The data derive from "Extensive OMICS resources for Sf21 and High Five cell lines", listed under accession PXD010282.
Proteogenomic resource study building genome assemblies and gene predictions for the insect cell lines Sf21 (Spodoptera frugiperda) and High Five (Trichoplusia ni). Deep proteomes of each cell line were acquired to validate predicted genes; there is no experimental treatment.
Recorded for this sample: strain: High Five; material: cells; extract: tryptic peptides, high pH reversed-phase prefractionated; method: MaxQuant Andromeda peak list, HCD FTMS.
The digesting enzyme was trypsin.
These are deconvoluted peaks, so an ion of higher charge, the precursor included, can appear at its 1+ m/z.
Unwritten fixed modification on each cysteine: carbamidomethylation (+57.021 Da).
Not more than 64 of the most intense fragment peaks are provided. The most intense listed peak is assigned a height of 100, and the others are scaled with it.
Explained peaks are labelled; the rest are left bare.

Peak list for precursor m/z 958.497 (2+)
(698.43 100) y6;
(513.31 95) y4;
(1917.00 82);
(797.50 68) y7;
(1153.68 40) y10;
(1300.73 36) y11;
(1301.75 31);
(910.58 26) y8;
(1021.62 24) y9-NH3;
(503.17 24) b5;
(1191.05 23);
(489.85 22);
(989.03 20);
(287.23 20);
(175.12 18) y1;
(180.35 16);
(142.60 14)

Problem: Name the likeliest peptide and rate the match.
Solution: {"DANDSLFDQLVGKPQLR": "very high, 99%"}

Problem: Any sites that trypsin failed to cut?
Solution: None.

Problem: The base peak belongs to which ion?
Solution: At m/z 698.43 the ion is y6, which denotes the last 6 residues (GKPQLR), charge 1+.

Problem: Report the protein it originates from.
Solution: Serine/arginine repetitive matrix protein 2-like (LOC113508830, A0A7E5X5N9, Trichoplusia ni), residues 1035 to 1051.